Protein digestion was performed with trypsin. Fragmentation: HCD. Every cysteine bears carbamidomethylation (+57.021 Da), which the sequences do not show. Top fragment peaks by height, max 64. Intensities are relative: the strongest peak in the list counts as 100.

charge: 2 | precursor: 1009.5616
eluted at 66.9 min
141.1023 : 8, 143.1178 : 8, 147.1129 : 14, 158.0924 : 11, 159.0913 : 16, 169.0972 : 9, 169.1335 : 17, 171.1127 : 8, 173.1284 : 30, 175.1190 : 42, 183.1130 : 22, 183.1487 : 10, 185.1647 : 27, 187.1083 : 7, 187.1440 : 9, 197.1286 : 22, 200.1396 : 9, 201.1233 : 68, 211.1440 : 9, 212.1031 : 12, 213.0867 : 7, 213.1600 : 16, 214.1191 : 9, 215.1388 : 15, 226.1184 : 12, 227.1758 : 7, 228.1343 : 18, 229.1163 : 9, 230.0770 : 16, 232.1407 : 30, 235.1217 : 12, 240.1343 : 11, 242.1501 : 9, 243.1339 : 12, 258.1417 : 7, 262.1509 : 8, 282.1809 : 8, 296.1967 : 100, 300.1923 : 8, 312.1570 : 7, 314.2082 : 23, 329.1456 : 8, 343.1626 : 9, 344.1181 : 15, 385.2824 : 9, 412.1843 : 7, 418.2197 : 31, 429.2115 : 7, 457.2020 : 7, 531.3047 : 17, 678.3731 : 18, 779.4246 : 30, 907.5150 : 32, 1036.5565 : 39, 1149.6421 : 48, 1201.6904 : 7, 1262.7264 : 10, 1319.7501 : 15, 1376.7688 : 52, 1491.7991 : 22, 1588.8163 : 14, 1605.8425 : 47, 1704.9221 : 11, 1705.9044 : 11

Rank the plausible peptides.
* LSLVNDGGIIEKTFLWGR (0.99)

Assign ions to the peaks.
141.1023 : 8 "none", 143.1178 : 8 "int(GI-28)", 147.1129 : 14 "none", 158.0924 : 11 "y1-17", 159.0913 : 16 "immonium W", 169.0972 : 9 "none", 169.1335 : 17 "none", 171.1127 : 8 "int(GI)", 173.1284 : 30 "a2", 175.1190 : 42 "y1", 183.1130 : 22 "b2-18", 183.1487 : 10 "none", 185.1647 : 27 "int(LV-28)", 187.1083 : 7 "none", 187.1440 : 9 "none", 197.1286 : 22 "none", 200.1396 : 9 "none", 201.1233 : 68 "b2", 211.1440 : 9 "none", 212.1031 : 12 "none", 213.0867 : 7 "none", 213.1600 : 16 "int(LV)", 214.1191 : 9 "int(VN)", 215.1388 : 15 "int(IE-28)", 226.1184 : 12 "none", 227.1758 : 7 "int(II)", 228.1343 : 18 "int(GGI)", 229.1163 : 9 "none", 230.0770 : 16 "int(ND)", 232.1407 : 30 "y2", 235.1217 : 12 "none", 240.1343 : 11 "none", 242.1501 : 9 "none", 243.1339 : 12 "int(IE)", 258.1417 : 7 "none", 262.1509 : 8 "none", 282.1809 : 8 "int(SLV-18)", 296.1967 : 100 "b3-18", 300.1923 : 8 "int(SLV)", 312.1570 : 7 "none", 314.2082 : 23 "b3", 329.1456 : 8 "int(VND)", 343.1626 : 9 "int(DGGI)", 344.1181 : 15 "int(NDGG)", 385.2824 : 9 "none", 412.1843 : 7 "none", 418.2197 : 31 "y3", 429.2115 : 7 "none", 457.2020 : 7 "none", 531.3047 : 17 "y4", 678.3731 : 18 "y5", 779.4246 : 30 "y6", 907.5150 : 32 "y7", 1036.5565 : 39 "y8", 1149.6421 : 48 "y9", 1201.6904 : 7 "none", 1262.7264 : 10 "y10", 1319.7501 : 15 "y11", 1376.7688 : 52 "y12", 1491.7991 : 22 "y13", 1588.8163 : 14 "y14-17", 1605.8425 : 47 "y14", 1704.9221 : 11 "y15", 1705.9044 : 11 "none"

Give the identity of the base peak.
m/z 296.1967 is assigned as b3-18, that is, the first 3 residues (LSL), charge 1+ after loss of water.

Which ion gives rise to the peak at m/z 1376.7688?
m/z 1376.7688 is due to y12, that is, the last 12 residues (GGIIEKTFLWGR), charge 1+.

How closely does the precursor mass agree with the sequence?
Since the calculated m/z is 1009.5571, the error works out to +4.5 ppm.